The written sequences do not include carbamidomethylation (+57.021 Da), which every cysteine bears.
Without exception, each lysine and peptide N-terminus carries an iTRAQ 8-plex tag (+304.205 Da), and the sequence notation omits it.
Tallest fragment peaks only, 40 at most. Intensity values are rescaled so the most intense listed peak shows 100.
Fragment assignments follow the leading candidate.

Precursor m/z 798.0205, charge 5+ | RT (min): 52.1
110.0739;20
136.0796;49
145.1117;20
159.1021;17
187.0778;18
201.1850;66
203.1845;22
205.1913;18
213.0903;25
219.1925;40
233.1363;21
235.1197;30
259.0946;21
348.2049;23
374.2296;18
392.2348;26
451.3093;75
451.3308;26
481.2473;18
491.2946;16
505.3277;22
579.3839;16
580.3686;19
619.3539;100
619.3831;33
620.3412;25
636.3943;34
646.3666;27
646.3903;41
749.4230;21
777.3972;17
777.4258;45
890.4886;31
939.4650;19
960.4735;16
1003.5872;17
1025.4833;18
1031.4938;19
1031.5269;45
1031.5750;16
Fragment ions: 110.0739 -> H immonium | 348.2049 -> int. PHL | 451.3093 -> y1 | 579.3839 -> y2 | 619.3831 -> y3-17 | 636.3943 -> y3 | 646.3903 -> b5 | 749.4230 -> a6 | 777.4258 -> b6 | 1003.5872 -> b8
Match: AGGVGMILTNNEEYGEELVADPHLLPAAALGQK (60%)
Observed mass: 3985.066 Da

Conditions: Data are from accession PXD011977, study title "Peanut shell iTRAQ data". The biological material was derived from Arachis hypogaea. Sample details: run type: fraction series; material: shell; extract: high-pH reversed-phase peptide fraction; itraq channels: mixed treatment conditions. Enzyme used for proteolysis: trypsin. The instrument used was TripleTOF 5600.